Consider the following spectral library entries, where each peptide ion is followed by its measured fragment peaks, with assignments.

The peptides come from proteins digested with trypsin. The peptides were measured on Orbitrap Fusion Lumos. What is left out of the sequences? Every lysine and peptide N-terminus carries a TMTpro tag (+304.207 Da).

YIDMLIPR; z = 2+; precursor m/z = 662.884
    [629.378, 1000] <y5>
    [1163.622, 873]
    [1169.640, 760]
    [1167.630, 506]
    [696.388, 489] <b3>
    [827.428, 381] <b4>
    [940.512, 365] <b5>
    [272.171, 296] <y2>
    [255.144, 234] <y2-17>
    [226.825, 189]
    [468.277, 132] <b1>
    [1146.595, 119]
    [1053.593, 115] <b6>
    [175.118, 100] <y1>
    [857.487, 96] <y7>
    [1152.618, 86]
    [1095.595, 78]
    [744.405, 73] <y6>
    [451.319, 72]
    [230.169, 70]
    [385.255, 69] <y3>
    [440.283, 69] <a1>
    [1191.616, 65]
    [581.362, 58] <b2>
    [305.214, 57] <cleaved tag>
    [1092.583, 57]
    [498.339, 52] <y4>
    [1020.556, 51]
    [912.512, 42] <a5>
    [368.229, 39] <y3-17>
    [473.241, 38] <IDML internal>
    [360.158, 37] <IDM internal>
    [418.297, 36]
    [226.810, 35]
    [276.165, 34]
    [1077.571, 33]
    [565.366, 33]
    [898.478, 29]
    [785.392, 25]
    [779.375, 24]
    [799.436, 24] <a4>
    [388.289, 22]
    [1074.563, 22]
    [727.382, 22] <y6-17>
    [831.346, 20]
    [786.385, 20]
    [212.139, 20]
    [230.149, 19]
    [783.382, 19]
    [649.349, 18]
    [892.456, 17]
    [245.131, 17] <ML internal>
    [730.344, 17]
    [254.160, 17] <y2-18>
    [307.141, 17]
    [548.371, 17]
    [769.411, 16]
    [570.272, 16]
    [826.437, 16]
    [560.370, 16]
    [392.180, 16]
    [421.221, 16]
    [878.533, 16]
    [420.226, 15]
    [508.339, 15]
    [445.251, 15]
    [1025.606, 15] <a6>
    [368.191, 14]
    [574.384, 13]
    [541.265, 13]
    [535.303, 12]
    [592.337, 12]
    [348.696, 11]
    [342.159, 11]
Conf.: 99%

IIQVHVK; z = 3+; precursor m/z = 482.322
    [226.822, 1000]
    [519.810, 407]
    [323.225, 335]
    [451.322, 326] <y1>
    [525.291, 238]
    [434.757, 232]
    [305.216, 192] <cleaved tag>
    [418.300, 165] <b1>
    [523.292, 163]
    [434.257, 145]
    [659.444, 142] <b3>
    [388.289, 130]
    [758.510, 129] <b4>
    [519.307, 121]
    [1122.611, 96]
    [636.373, 92]
    [531.383, 89] <b2>
    [550.387, 88] <y2>
    [569.344, 74]
    [388.231, 72]
    [836.433, 71]
    [477.299, 70]
    [491.299, 69]
    [579.833, 67]
    [750.374, 67]
    [642.892, 65]
    [745.446, 65]
    [415.599, 64]
    [420.758, 63]
    [642.377, 62]
    [230.170, 61]
    [322.243, 60]
    [792.385, 59]
    [226.809, 59]
    [643.904, 58]
    [364.201, 57]
    [1156.060, 55]
    [1382.926, 52]
    [579.381, 51]
    [645.394, 50]
    [208.001, 49]
    [645.886, 48]
    [243.412, 47]
    [291.240, 45]
    [687.447, 44] <y3>
    [213.569, 43]
    [226.101, 41]
    [283.728, 40]
    [344.230, 38] <y3^2>
Conf.: 99%

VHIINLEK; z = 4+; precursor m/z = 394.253
    [541.342, 1000] <b2>
    [451.321, 930] <y1>
    [271.175, 821] <b2^2>
    [441.280, 654] <b5^2>
    [327.717, 550] <b3^2>
    [603.379, 441]
    [404.283, 365] <b1>
    [384.259, 242] <b4^2>
    [562.353, 176] <y2-18>
    [418.298, 169]
    [427.282, 163]
    [305.214, 145] <cleaved tag>
    [654.426, 125] <b3>
    [226.814, 122]
    [580.363, 122] <y2>
    [226.830, 122]
    [313.719, 117]
    [110.071, 114] <immonium H>
    [370.262, 105]
    [497.823, 97] <b6^2>
    [257.178, 82]
    [513.348, 80] <a2>
    [418.769, 70]
    [489.337, 62]
    [281.680, 59] <y2-18^2>
    [376.252, 58]
    [674.415, 54]
    [546.357, 54]
    [270.673, 51]
    [540.341, 51]
    [228.134, 43] <IN internal>
    [247.177, 43]
    [273.683, 37]
    [767.513, 29] <b4>
    [626.430, 24] <a3>
    [194.649, 23]
    [646.419, 22]
    [575.385, 21]
    [199.180, 20]
    [716.458, 19]
    [558.363, 17]
    [745.456, 17]
    [688.472, 14]
    [674.817, 13]
Conf.: 99%

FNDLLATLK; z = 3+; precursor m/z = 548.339
    [681.353, 1000] <b3>
    [451.320, 685] <y1>
    [794.437, 590] <b4>
    [564.405, 263] <y2>
    [665.453, 163] <y3>
    [226.815, 150]
    [736.488, 137] <y4>
    [226.831, 105]
    [907.518, 94] <b5>
    [305.214, 82] <cleaved tag>
    [388.288, 75]
    [452.283, 65] <b1>
    [718.476, 63] <y4-18>
    [566.326, 61] <b2>
    [341.180, 59]
    [680.352, 49]
    [230.170, 46]
    [766.443, 43] <a4>
    [450.319, 41]
    [276.134, 38]
    [793.438, 33]
    [397.723, 32]
    [1061.598, 31] <b7-18>
    [461.306, 27]
    [530.363, 26]
    [282.706, 24] <y2^2>
    [418.299, 23]
    [268.166, 23]
    [233.181, 21]
    [978.564, 20] <b6>
    [745.487, 18]
    [383.725, 18]
    [477.116, 17]
    [332.666, 15]
    [831.570, 14] <y5-18>
    [283.665, 14]
    [849.575, 14] <y5>
    [259.107, 13]
    [851.237, 13]
    [435.283, 13]
    [799.058, 13]
    [470.825, 12]
    [1079.628, 12]
Conf.: 99%

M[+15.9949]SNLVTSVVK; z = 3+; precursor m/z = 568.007
    [606.356, 1000]
    [110.071, 584]
    [550.387, 469] <y2>
    [452.283, 428]
    [451.319, 424] <y1>
    [226.822, 370]
    [358.214, 351]
    [372.212, 282]
    [383.707, 269]
    [766.407, 235] <b4>
    [706.934, 233]
    [653.322, 226] <b3>
    [323.225, 217]
    [327.166, 171]
    [730.479, 143]
    [305.214, 131] <cleaved tag>
    [230.169, 126]
    [743.416, 106]
    [457.265, 90]
    [292.140, 89]
    [424.288, 85]
    [837.540, 80] <y5>
    [651.436, 79]
    [578.310, 64]
    [763.474, 63]
    [617.393, 60]
    [318.162, 59]
    [702.411, 58] <b4-64>
    [1255.734, 56]
    [865.478, 53] <b5>
    [581.358, 50]
    [1253.724, 49]
    [649.458, 47] <y3>
    [1090.630, 47]
    [451.769, 47]
    [642.906, 46]
    [451.281, 45]
    [677.378, 45]
    [478.322, 45]
    [452.248, 45] <b1>
    [539.857, 43]
    [704.752, 42]
    [1094.662, 42]
    [295.650, 41]
    [546.358, 41]
    [1155.845, 39]
    [745.322, 38]
    [633.424, 36]
    [605.351, 35]
    [264.145, 34]
    [818.919, 34]
    [509.271, 33]
    [1127.699, 31]
    [973.547, 31]
    [290.161, 30]
    [1602.046, 29]
    [294.429, 29]
    [223.156, 28]
    [1642.115, 28]
    [234.668, 25]
Conf.: 99%